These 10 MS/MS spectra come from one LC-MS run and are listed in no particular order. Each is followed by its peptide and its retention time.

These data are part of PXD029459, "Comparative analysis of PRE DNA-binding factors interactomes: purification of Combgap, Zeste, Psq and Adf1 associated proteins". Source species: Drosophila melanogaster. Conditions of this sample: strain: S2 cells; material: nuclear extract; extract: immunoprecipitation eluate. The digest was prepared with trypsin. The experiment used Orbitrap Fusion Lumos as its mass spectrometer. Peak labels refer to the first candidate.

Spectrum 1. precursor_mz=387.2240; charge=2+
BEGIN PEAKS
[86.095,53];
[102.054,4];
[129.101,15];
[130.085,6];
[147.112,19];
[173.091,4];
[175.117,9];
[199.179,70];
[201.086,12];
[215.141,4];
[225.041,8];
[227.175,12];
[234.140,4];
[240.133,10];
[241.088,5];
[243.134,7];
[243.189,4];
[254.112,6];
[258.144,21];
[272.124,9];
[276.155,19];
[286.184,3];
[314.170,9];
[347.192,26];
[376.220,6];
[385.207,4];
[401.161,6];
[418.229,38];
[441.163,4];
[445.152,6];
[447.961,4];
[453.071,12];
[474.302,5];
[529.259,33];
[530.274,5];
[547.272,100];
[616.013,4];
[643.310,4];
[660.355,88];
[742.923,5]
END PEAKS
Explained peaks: 147.112 = y1 +K, 276.155 = y2 +E, 347.192 = y3 +A, 418.229 = y4 +A, 547.272 = y5 +E, 660.355 = y6 +L, 227.175 = b2 +LL, 129.101 = y1-18, 130.085 = y1-17, 258.144 = y2-18, 529.259 = y5-18, 199.179 = a2, 173.091 = int EA-28, 201.086 = int EA, 243.134 = int LE, 254.112 = int EAA-18, 272.124 = int EAA, 314.170 = int LEA, 385.207 = int LEAA, 86.095 = imm. L/I, 102.054 = imm. E
Best hit: LLEAAEK [0.99]
Eluted at 19.0 min

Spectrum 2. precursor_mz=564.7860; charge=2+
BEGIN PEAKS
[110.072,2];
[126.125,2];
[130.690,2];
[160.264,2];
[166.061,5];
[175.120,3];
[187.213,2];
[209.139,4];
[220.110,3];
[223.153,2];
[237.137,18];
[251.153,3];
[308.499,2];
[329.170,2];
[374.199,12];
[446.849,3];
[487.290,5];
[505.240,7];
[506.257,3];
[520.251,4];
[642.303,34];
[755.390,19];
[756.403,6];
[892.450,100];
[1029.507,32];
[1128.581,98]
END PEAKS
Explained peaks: 175.120 = y1 +R, 505.240 = y5, 642.303 = y6 +H, 755.390 = y7 +I, 892.450 = y8 +H, 1029.507 = y9 +H, 237.137 = b2 +VH, 374.199 = b3 +H, 487.290 = b4 +I, 506.257 = y9-18^2, 209.139 = a2, 1128.581 = precursor, 251.153 = int HI, 110.072 = imm. H
Best hit: VHHIHSGGER [0.99]
Eluted at 12.8 min

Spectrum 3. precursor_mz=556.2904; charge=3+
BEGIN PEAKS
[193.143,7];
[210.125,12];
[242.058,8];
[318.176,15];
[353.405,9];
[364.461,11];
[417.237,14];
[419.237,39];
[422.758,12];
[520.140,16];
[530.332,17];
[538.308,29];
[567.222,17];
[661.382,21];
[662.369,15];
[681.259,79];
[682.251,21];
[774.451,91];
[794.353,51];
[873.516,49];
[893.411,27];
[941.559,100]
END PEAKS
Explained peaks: 318.176 = y3 +GNK, 530.332 = y5 +LV, 661.382 = y6 +M, 774.451 = y7 +I, 873.516 = y8 +V, 567.222 = b5, 681.259 = b6 +N, 794.353 = b7 +I, 893.411 = b8 +V
Best hit: DHADQNIVIMLVGNK [0.99]
Eluted at 59.2 min

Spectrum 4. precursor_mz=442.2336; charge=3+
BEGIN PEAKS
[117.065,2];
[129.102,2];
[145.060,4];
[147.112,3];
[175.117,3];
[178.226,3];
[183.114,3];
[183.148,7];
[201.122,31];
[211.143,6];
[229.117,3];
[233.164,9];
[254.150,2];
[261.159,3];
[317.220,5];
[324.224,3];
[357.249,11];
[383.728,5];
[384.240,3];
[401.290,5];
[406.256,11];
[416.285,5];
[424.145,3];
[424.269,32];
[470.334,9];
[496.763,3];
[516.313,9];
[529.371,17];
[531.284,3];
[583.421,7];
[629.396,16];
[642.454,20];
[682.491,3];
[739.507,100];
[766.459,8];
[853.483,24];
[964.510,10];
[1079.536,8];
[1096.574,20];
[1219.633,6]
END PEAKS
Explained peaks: 175.117 = y1 +R, 401.290 = y3 +LL, 516.313 = y4 +D, 629.396 = y5 +L, 766.459 = y6 +H, 383.728 = y6^2, 853.483 = y7 +S, 1096.574 = y9 +NE, 229.117 = b2 +DL, 964.510 = y8-18, 1079.536 = y9-17, 201.122 = a2
Best hit: DLNESHLDLLR [0.99]
Eluted at 44.0 min

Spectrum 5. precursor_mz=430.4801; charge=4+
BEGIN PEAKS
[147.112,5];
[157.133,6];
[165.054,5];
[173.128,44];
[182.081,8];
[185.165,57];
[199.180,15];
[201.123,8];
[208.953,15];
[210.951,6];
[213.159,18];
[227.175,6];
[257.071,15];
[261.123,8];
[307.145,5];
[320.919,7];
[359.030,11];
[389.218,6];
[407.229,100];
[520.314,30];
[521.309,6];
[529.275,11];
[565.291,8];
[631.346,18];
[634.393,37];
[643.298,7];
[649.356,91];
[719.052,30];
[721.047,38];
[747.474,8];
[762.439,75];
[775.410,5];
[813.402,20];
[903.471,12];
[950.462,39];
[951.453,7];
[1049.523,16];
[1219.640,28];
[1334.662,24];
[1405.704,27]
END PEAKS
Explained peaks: 147.112 = y1 +K, 307.145 = y2 +C(cam), 643.298 = y5 +HQA, 813.402 = y7 +GI, 950.462 = y8 +H, 1049.523 = y9 +V, 1219.640 = y11 +GL, 1334.662 = y12 +D, 1405.704 = y13 +A, 201.123 = b2 +SL, 173.128 = a2
Best hit: SLIADGLVHGIHQAC(cam)K [0.99]
Eluted at 39.2 min

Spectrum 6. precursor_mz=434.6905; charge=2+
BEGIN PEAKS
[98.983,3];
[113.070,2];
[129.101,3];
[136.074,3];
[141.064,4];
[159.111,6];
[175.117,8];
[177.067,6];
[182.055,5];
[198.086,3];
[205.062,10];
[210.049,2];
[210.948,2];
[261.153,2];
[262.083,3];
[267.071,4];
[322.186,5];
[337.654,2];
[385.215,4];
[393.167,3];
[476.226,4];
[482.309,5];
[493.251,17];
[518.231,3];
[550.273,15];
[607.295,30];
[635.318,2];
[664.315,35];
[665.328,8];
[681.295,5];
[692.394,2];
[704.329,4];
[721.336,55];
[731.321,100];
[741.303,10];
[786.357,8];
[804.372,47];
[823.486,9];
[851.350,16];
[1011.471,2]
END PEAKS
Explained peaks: 175.117 = y1 +R, 322.186 = y2 +F, 493.251 = y4 +GN, 550.273 = y5 +G, 607.295 = y6 +G, 664.315 = y7 +G, 721.336 = y8 +G, 205.062 = b2 +M(ox)G, 262.083 = b3 +G, 476.226 = y4-17, 141.064 = b2-64, 198.086 = b3-64, 177.067 = a2
Best hit: M(ox)GGGGGNFR [0.99]
Eluted at 15.6 min

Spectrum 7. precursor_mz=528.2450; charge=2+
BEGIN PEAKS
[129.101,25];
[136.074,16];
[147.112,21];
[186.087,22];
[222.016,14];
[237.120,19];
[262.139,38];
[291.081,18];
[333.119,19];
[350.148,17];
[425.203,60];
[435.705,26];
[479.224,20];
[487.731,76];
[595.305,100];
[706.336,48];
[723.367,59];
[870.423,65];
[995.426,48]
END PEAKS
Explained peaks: 147.112 = y1 +K, 262.139 = y2 +D, 425.203 = y3 +Y, 595.305 = y5 +GL, 723.367 = y6 +Q, 435.705 = y7^2 +M(ox), 186.087 = b2 +AN, 333.119 = b3 +M(ox), 129.101 = y1-18, 706.336 = y6-17, 136.074 = imm. Y
Best hit: ANM(ox)QGLYDK [0.99]
Eluted at 18.3 min

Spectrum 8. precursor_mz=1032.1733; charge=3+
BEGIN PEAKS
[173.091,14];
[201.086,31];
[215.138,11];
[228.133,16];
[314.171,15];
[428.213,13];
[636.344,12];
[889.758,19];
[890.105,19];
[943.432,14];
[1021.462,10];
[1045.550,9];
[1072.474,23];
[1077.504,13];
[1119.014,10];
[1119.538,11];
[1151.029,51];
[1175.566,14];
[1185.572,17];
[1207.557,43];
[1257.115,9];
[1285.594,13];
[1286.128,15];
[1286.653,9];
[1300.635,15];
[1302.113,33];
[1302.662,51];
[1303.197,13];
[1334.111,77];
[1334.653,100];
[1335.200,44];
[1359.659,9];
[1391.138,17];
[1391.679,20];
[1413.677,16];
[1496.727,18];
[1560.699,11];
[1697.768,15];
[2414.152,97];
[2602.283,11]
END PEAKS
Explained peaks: 636.344 = y5, 943.432 = y7 +C(cam)F, 1072.474 = y8 +E, 1185.572 = y9 +I, 1413.677 = y11 +LD, 1560.699 = y12 +M(ox), 1697.768 = y13 +H, 1077.504 = y17^2, 1151.029 = y18^2 +F, 2414.152 = y19 +L, 1207.557 = y19^2, 1257.115 = y20^2 +V, 201.086 = b2 +AE, 314.171 = b3 +I, 428.213 = b4 +N, 173.091 = a2, 228.133 = int IN
Best hit: AEINPGVLFIDEVHM(ox)LDIEC(cam)FSFLNR [0.99]
Eluted at 69.4 min

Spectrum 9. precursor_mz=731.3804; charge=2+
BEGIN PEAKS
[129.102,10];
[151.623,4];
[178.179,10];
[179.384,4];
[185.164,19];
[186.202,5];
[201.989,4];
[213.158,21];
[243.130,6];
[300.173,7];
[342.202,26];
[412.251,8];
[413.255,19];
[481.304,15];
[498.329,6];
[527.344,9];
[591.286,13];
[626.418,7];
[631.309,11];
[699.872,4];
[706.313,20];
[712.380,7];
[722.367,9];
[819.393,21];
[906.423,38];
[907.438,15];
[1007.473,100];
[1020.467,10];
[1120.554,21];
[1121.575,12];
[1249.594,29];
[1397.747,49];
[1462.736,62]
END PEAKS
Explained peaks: 591.286 = y5, 706.313 = y6 +D, 819.393 = y7 +L, 906.423 = y8 +S, 1007.473 = y9 +T, 1120.554 = y10 +I, 1249.594 = y11 +E, 213.158 = b2 +VL, 342.202 = b3 +E, 185.164 = a2, 722.367 = precursor-18^2
Best hit: VLEITSLDSNSQR [0.99]
Eluted at 41.1 min

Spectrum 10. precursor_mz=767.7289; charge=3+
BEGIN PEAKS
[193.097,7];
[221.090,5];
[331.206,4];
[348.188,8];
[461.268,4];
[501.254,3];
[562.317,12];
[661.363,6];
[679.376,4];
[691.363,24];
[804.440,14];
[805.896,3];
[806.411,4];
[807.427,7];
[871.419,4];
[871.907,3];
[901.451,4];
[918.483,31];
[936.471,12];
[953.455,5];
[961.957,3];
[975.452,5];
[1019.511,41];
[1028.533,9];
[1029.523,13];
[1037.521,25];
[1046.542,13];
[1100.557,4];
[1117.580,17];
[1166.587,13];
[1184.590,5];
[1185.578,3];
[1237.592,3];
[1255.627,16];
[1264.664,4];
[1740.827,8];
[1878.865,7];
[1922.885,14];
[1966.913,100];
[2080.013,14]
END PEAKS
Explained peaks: 348.188 = y3 +NSK, 461.268 = y4 +I, 562.317 = y5 +T, 691.363 = y6 +E, 804.440 = y7 +L, 918.483 = y8 +N, 1046.542 = y9 +Q, 1117.580 = y10 +A, 1264.664 = y11 +F, 679.376 = b6, 807.427 = b7 +Q, 936.471 = b8 +E, 1037.521 = b9 +T, 1184.590 = b10 +F, 1255.627 = b11 +A, 901.451 = y8-17, 1028.533 = y9-18, 1029.523 = y9-17, 1100.557 = y10-17, 661.363 = b6-18, 1019.511 = b9-18, 1166.587 = b10-18
Best hit: ELLHSVQETFAQNLETINSK [0.99]
Eluted at 61.2 min